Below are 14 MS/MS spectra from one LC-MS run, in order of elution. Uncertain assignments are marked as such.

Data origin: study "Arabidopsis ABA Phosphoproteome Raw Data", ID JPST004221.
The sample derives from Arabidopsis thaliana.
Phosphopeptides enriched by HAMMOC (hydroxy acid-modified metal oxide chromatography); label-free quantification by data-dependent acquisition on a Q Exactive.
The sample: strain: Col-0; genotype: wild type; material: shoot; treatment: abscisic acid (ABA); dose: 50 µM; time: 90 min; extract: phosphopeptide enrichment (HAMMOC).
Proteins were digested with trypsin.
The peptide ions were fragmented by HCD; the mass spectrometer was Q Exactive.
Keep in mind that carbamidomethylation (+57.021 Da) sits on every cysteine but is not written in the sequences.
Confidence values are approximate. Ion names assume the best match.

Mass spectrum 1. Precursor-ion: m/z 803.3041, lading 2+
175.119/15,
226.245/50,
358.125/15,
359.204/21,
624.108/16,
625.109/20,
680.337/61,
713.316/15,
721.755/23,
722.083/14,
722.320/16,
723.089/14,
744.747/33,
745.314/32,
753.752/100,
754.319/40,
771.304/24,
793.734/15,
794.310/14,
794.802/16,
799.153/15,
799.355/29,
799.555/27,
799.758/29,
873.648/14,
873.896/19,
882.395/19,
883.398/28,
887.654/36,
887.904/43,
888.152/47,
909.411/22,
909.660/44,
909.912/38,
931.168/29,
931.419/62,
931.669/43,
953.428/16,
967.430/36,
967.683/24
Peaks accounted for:
m/z 175.119: y1 +R
m/z 359.204: y3 +PS
m/z 883.398: y9-H3PO4
m/z 754.319: precursor-H3PO4++
m/z 771.304: precursor-CH4SO++
m/z 794.310: precursor-H2O++
m/z 794.802: precursor-NH3++
Peptide call: TM(+15.99)NDFHS(+79.97)SGSSPSR 0.35; TM(+15.99)NDFHSS(+79.97)GSSPSR 0.10; TM(+15.99)NDFHSSGSS(+79.97)PSR 0.05; anything else 0.50
Precursor neutral mass: 1604.594 Da

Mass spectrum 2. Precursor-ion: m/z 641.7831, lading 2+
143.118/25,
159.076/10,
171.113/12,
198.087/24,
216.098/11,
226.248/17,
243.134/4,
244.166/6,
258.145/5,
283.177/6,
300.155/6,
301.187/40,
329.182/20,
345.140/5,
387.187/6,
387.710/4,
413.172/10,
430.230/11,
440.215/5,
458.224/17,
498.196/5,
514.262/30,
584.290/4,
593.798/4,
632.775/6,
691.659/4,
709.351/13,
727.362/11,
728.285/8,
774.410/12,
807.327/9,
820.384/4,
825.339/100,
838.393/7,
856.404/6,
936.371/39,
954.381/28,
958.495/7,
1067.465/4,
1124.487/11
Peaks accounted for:
m/z 244.166: y2 +PK
m/z 498.196: y4 +SS(+79.97)
m/z 728.285: y6 +TE
m/z 825.339: y7 +P
m/z 413.172: y7++
m/z 954.381: y8 +E
m/z 1067.465: y9 +I
m/z 1124.487: y10 +G
m/z 159.076: b2 +AS
m/z 216.098: b3 +G
m/z 329.182: b4 +I
m/z 458.224: b5 +E
m/z 727.362: y7-H3PO4
m/z 807.327: y7-H2O
m/z 856.404: y8-H3PO4
m/z 936.371: y8-H2O
m/z 198.087: b3-H2O
m/z 440.215: b5-H2O
m/z 301.187: a4
m/z 430.230: a5
m/z 632.775: precursor-H2O++
m/z 143.118: GI-CO internal
m/z 171.113: GI internal
m/z 243.134: IE internal
m/z 258.145: SGI internal
m/z 300.155: GIE internal
m/z 387.187: SGIE internal
Peptide call: ASGIEPTESS(+79.97)PK 0.75; ASGIEPTES(+79.97)SPK 0.25
Precursor neutral mass: 1281.552 Da

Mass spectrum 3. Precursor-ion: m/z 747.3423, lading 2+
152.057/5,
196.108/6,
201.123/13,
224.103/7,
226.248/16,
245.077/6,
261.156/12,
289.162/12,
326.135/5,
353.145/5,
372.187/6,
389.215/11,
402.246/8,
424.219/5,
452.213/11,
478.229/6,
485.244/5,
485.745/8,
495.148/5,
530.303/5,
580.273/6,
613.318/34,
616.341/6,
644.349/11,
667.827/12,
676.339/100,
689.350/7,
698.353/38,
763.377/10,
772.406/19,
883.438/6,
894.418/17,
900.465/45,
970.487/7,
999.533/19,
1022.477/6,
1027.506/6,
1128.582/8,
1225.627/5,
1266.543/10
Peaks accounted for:
m/z 289.162: y3 +GGR
m/z 402.246: y4 +L
m/z 530.303: y5 +Q
m/z 644.349: y6 +N
m/z 772.406: y7 +Q
m/z 900.465: y8 +Q
m/z 999.533: y9 +V
m/z 1128.582: y10 +E
m/z 1225.627: y11 +P
m/z 613.318: y11++
m/z 495.148: b4
m/z 883.438: y8-NH3
m/z 698.353: precursor-H3PO4++
Peptide call: TS(+79.97)PEVQQNQLGGR 0.80; T(+79.97)SPEVQQNQLGGR 0.20
Precursor neutral mass: 1492.670 Da
Apparently also in the isolation window: EVDEQMM(+15.99)NIQNK [z=2] - y2 261.156, y3 389.215, y5 616.341, y6 763.377, y7 894.418, y8 1022.477, y10 1266.543

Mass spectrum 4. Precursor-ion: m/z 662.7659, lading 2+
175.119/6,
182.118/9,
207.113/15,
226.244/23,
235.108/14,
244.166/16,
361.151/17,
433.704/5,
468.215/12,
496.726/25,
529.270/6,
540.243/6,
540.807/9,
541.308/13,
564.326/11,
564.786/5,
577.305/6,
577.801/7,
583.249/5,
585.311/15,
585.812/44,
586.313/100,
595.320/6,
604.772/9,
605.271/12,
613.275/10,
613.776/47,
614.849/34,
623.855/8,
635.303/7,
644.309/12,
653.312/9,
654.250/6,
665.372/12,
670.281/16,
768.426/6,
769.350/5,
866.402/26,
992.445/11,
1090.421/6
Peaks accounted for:
m/z 244.166: y2 +PK
m/z 583.249: y5 +TGT(+79.97)
m/z 670.281: y6 +S
m/z 769.350: y7 +V
m/z 866.402: y8 +P
m/z 433.704: y8++
m/z 1090.421: y10 +GS(+79.97)
m/z 235.108: b2 +FS
m/z 768.426: y8-H3PO4
m/z 468.215: y9-H3PO4++
m/z 992.445: y10-H3PO4
m/z 496.726: y10-H3PO4++
m/z 540.243: y11-H3PO4++
m/z 361.151: b4-H3PO4
m/z 644.309: b7-H3PO4
m/z 207.113: a2
m/z 613.776: precursor-H3PO4++
m/z 654.250: precursor-NH3++
Peptide call: FSGS(+79.97)PVSTGT(+79.97)PK 0.80; FSGS(+79.97)PVST(+79.97)GTPK 0.15
Precursor neutral mass: 1323.517 Da

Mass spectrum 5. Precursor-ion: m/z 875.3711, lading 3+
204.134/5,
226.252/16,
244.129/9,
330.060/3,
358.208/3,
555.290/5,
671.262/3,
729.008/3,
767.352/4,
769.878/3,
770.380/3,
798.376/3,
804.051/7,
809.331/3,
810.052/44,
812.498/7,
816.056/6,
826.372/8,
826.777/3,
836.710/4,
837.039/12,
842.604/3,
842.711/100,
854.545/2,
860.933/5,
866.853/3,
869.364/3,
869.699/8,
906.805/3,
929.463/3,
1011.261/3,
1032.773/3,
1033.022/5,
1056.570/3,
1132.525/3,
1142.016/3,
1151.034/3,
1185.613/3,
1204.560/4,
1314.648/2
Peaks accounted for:
m/z 204.134: y2 +GK
m/z 812.498: y7
m/z 1056.570: y9 +ED
m/z 1185.613: y10 +E
m/z 1314.648: y11 +E
m/z 769.878: y13++ +SH
m/z 244.129: b2 +KD
m/z 906.805: b14++
m/z 860.933: y15-H3PO4++
m/z 929.463: y16-H3PO4++
m/z 671.262: b11-H3PO4++
m/z 842.711: precursor-H3PO4+++
m/z 869.364: precursor-H2O+++
m/z 869.699: precursor-NH3+++
m/z 770.380: y13++ iso1
Peptide call: KDS(+79.97)EEHLS(+79.97)SHEEEDERPLIGK 0.80; KDS(+79.97)EEHLSS(+79.97)HEEEDERPLIGK 0.10
Precursor neutral mass: 2623.091 Da

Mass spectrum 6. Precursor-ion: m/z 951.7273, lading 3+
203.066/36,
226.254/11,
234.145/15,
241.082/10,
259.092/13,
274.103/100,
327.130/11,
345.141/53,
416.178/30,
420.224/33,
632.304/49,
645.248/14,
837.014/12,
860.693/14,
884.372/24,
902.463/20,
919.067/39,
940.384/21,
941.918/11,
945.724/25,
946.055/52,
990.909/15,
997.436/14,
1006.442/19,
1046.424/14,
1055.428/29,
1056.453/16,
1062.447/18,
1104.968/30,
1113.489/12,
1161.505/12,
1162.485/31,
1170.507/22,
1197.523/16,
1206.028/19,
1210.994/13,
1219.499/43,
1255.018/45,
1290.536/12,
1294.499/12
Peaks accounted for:
m/z 234.145: y2 +SK
m/z 420.224: y3 +W
m/z 632.304: y5 +PD
m/z 940.384: y16++
m/z 990.909: y17++ +T
m/z 1055.428: y18++ +E
m/z 1104.968: y19++ +V
m/z 1162.485: y20++ +D
m/z 1219.499: y21++ +N
m/z 1255.018: y22++ +A
m/z 1290.536: y23++ +A
m/z 860.693: y23+++
m/z 884.372: y24+++ +A
m/z 203.066: b2 +SD
m/z 274.103: b3 +A
m/z 345.141: b4 +A
m/z 416.178: b5 +A
m/z 645.248: b7 +ND
m/z 941.918: y17-H3PO4++
m/z 1006.442: y18-H3PO4++
m/z 1046.424: y18-H2O++
m/z 1113.489: y20-H3PO4++
m/z 1170.507: y21-H3PO4++
m/z 1210.994: y21-NH3++
m/z 1206.028: y22-H3PO4++
m/z 327.130: b4-H2O
m/z 1062.447: b21-H3PO4++
m/z 919.067: precursor-H3PO4+++
m/z 945.724: precursor-H2O+++
m/z 946.055: precursor-NH3+++
Peptide call: SDAAANDVETSGEHNRPDTSS(+79.97)PDWSK 0.65; SDAAANDVETSGEHNRPDTS(+79.97)SPDWSK 0.10; SDAAANDVETS(+79.97)GEHNRPDTSSPDWSK 0.05; SDAAANDVETSGEHNRPDT(+79.97)SSPDWSK 0.05
Precursor neutral mass: 2852.160 Da

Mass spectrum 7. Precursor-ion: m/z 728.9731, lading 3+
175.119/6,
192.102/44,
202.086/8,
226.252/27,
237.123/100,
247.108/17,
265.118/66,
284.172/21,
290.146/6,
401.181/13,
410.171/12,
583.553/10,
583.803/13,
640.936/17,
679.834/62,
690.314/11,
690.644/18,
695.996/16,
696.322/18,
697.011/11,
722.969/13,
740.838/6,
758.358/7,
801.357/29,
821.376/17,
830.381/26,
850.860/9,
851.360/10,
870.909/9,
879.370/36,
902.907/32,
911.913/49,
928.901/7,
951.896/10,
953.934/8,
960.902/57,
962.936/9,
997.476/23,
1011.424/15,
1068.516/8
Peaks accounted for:
m/z 284.172: y2 +HK
m/z 801.357: y7
m/z 401.181: y7++
m/z 997.476: y9 +PV
m/z 1068.516: y10 +A
m/z 850.860: y16++
m/z 879.370: y17++ +G
m/z 960.902: y18++ +Y
m/z 640.936: y18+++
m/z 1011.424: y19++ +T
m/z 265.118: b2 +YT
m/z 758.358: y15-H3PO4++
m/z 830.381: y17-H3PO4++
m/z 911.913: y18-H3PO4++
m/z 928.901: y18-CH4SO++
m/z 951.896: y18-H2O++
m/z 247.108: b2-H2O
m/z 410.171: b3-H2O
m/z 237.123: a2
m/z 696.322: precursor-H3PO4+++
m/z 722.969: precursor-H2O+++
m/z 851.360: y16++ iso1
Peptide call: YTYGSS(+79.97)SGPHAPVPSAM(+15.99)DHK 0.45; YTYGSSS(+79.97)GPHAPVPSAM(+15.99)DHK 0.40; anything else 0.15
Precursor neutral mass: 2183.897 Da

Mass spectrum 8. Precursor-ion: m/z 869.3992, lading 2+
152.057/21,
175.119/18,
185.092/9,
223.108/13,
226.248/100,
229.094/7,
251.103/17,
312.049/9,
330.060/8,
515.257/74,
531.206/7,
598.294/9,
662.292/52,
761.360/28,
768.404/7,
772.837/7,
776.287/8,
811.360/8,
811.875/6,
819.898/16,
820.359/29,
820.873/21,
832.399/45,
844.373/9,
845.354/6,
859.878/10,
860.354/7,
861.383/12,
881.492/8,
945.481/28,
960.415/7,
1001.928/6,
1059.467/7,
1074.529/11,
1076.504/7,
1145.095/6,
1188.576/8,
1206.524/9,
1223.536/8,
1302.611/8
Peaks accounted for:
m/z 175.119: y1 +R
m/z 515.257: y4 +PQD
m/z 662.292: y5 +M(+15.99)
m/z 761.360: y6 +V
m/z 832.399: y7 +A
m/z 945.481: y8 +L
m/z 1074.529: y9 +E
m/z 1188.576: y10 +N
m/z 1302.611: y11 +N
m/z 251.103: b2 +SY
m/z 1076.504: b10
m/z 1223.536: b11 +M(+15.99)
m/z 598.294: y5-CH4SO
m/z 768.404: y7-CH4SO
m/z 776.287: b7-NH3
m/z 1059.467: b10-NH3
m/z 223.108: a2
m/z 229.094: NN internal
Peptide call: SYANNNELAVM(+15.99)PQDR 0.99
Precursor neutral mass: 1736.784 Da

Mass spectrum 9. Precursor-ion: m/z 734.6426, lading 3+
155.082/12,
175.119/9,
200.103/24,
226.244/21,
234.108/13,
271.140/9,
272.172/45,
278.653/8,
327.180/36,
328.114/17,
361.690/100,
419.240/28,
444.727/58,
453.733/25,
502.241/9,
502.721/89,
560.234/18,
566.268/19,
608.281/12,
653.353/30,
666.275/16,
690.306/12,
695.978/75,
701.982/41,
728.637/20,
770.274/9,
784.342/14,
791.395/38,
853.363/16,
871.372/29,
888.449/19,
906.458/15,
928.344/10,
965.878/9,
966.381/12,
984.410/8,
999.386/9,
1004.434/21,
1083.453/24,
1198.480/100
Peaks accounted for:
m/z 175.119: y1 +R
m/z 272.172: y2 +P
m/z 419.240: y3 +F
m/z 278.653: y4++ +H
m/z 653.353: y5 +P
m/z 327.180: y5++
m/z 1004.434: y8 +PSS(+79.97)
m/z 502.721: y8++
m/z 560.234: y9++ +D
m/z 666.275: y11++ +PD
m/z 200.103: b3 +GAA
m/z 271.140: b4 +A
m/z 566.268: b7 +SAH
m/z 784.342: b9 +MS
m/z 871.372: b10 +S
m/z 1083.453: b12 +PD
m/z 1198.480: b13 +D
m/z 965.878: b19++
m/z 361.690: y6-H3PO4++
m/z 906.458: y8-H3PO4
m/z 453.733: y8-H3PO4++
m/z 853.363: b10-H2O
m/z 701.982: precursor-H3PO4+++
m/z 728.637: precursor-H2O+++
m/z 328.114: PDD internal
m/z 966.381: b19++ iso1
Peptide call: GAAASAHMSSPDDPSS(+79.97)PHFPR 0.80; GAAASAHMSSPDDPS(+79.97)SPHFPR 0.20
Precursor neutral mass: 2200.906 Da

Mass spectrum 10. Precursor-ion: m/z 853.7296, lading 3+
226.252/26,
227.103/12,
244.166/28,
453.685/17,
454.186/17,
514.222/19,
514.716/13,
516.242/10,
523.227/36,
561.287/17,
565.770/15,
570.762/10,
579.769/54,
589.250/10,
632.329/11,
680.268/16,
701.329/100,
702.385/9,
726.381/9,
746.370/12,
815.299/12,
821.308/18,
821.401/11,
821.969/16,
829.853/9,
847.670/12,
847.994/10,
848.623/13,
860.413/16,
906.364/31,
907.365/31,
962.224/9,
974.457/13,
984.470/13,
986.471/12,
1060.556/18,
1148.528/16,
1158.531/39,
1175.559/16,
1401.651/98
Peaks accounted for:
m/z 702.385: y8
m/z 1175.559: y13
m/z 1401.651: y15 +PE
m/z 701.329: y15++
m/z 589.250: b5
m/z 523.227: b10++
m/z 1158.531: b11 +I
m/z 579.769: b11++
m/z 514.222: b10-H2O++
m/z 514.716: b10-NH3++
m/z 1060.556: b11-H3PO4
m/z 570.762: b11-H2O++
m/z 227.103: PE internal
Peptide call: HGS(+79.97)VKPNSSAIPEGSEAEGGGVGLDK 0.55; anything else 0.45
Precursor neutral mass: 2558.167 Da
Apparently also in the isolation window: KAGGSDPLEEYCNDNPETDECR [z=3] - b6 516.242, y5 680.268, b8 726.381, y7 906.364, b10 984.470

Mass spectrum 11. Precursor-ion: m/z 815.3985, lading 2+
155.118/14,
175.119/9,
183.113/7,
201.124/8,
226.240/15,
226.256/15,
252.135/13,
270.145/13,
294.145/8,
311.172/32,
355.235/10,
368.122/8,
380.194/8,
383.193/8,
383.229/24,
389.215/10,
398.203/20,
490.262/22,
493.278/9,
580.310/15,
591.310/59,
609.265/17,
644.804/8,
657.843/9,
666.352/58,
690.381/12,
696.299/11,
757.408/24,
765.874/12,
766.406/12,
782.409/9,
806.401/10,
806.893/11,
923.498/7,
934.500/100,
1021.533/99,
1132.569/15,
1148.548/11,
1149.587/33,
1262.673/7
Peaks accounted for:
m/z 389.215: y3 +NQK
m/z 490.262: y4 +T
m/z 591.310: y5 +T
m/z 690.381: y6 +V
m/z 934.500: y8 +PF
m/z 1021.533: y9 +S
m/z 1149.587: y10 +Q
m/z 1262.673: y11 +L
m/z 201.124: b2 +LS
m/z 368.122: b3 +S(+79.97)
m/z 609.265: b5 +LQ
m/z 696.299: b6 +S
m/z 1132.569: y10-NH3
m/z 666.352: y12-H3PO4++
m/z 183.113: b2-H2O
m/z 270.145: b3-H3PO4
m/z 383.229: b4-H3PO4
m/z 766.406: precursor-H3PO4++
m/z 806.401: precursor-H2O++
m/z 806.893: precursor-NH3++
Peptide call: LSS(+79.97)LQSPFVTTNQK 0.95; LS(+79.97)SLQSPFVTTNQK 0.05
Protein match: Transmembrane protein (At2g35470, A0A178VR18)
Location: 58-71
Organism: Arabidopsis thaliana
Precursor neutral mass: 1628.782 Da

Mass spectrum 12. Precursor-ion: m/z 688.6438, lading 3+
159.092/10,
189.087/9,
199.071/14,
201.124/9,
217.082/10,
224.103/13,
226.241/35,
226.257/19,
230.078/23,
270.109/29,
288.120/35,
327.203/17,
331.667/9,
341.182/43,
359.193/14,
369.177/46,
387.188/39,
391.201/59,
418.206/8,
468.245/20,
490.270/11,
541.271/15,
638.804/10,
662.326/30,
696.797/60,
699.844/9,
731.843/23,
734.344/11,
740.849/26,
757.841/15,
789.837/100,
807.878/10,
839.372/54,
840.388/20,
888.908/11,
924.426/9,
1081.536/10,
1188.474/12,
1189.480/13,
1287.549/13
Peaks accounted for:
m/z 391.201: y3 +PM(+15.99)K
m/z 490.270: y4 +V
m/z 1081.536: y9
m/z 541.271: y9++
m/z 696.797: y12++ +GSS(+79.97)
m/z 789.837: y13++ +W
m/z 839.372: y14++ +V
m/z 888.908: y15++ +V
m/z 924.426: y16++ +A
m/z 217.082: b2 +ES
m/z 288.120: b3 +A
m/z 387.188: b4 +V
m/z 327.203: y3-CH4SO
m/z 740.849: y13-H3PO4++
m/z 757.841: y13-CH4SO++
m/z 199.071: b2-H2O
m/z 270.109: b3-H2O
m/z 369.177: b4-H2O
m/z 468.245: b5-H2O
m/z 189.087: a2
m/z 359.193: a4
m/z 159.092: imm. W
Peptide call: ESAVVWGSS(+79.97)PDHLEVPM(+15.99)K 0.65; ESAVVWGS(+79.97)SPDHLEVPM(+15.99)K 0.25
Precursor neutral mass: 2062.910 Da

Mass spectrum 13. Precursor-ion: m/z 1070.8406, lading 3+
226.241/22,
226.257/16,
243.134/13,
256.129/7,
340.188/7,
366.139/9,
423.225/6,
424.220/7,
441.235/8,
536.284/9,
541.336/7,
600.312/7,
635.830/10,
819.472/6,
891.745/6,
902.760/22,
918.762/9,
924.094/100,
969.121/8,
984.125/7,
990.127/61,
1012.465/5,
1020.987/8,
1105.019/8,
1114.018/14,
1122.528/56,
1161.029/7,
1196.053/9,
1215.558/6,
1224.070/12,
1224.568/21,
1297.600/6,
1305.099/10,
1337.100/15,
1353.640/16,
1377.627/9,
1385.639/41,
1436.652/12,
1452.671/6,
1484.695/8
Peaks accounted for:
m/z 1196.053: y22++
m/z 1224.568: y23++ +G
m/z 1337.100: y25++ +PQ
m/z 1385.639: y26++ +P
m/z 1484.695: y28++ +PT
m/z 990.127: y28+++
m/z 243.134: b2 +EL
m/z 340.188: b3 +P
m/z 441.235: b4 +T
m/z 1012.465: y9-H2O
m/z 1215.558: y23-H2O++
m/z 1353.640: y26-CH4SO++
m/z 423.225: b4-H2O
m/z 424.220: TPPQ internal
Peptide call: ELPTPPQGAGLVVHDAGAYCM(+15.99)SM(+15.99)ASTYNLK 0.60; anything else 0.40
Precursor neutral mass: 3209.500 Da

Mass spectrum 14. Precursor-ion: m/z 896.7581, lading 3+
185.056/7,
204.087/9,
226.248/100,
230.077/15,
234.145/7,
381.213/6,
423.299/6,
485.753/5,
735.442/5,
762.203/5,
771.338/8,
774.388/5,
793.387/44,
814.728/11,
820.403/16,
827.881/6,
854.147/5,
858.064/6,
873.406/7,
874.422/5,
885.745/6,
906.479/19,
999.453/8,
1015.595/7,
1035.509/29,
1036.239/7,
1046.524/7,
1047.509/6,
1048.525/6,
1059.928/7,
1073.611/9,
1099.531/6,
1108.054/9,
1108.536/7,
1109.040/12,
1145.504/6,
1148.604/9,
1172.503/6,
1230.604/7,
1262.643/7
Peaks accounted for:
m/z 234.145: y2 +SK
m/z 381.213: y3 +F
m/z 793.387: y6 +PEW
m/z 906.479: y7 +L
m/z 1035.509: y8 +E
m/z 1148.604: y9 +I
m/z 1262.643: y10 +N
m/z 820.403: y21+++
m/z 230.077: b2 +DN
m/z 999.453: b9
m/z 1099.531: y19-NH3++
m/z 771.338: b7-NH3
Peptide call: DNPFGEKPNPNSENIELPEWFSK 0.90
Precursor neutral mass: 2687.252 Da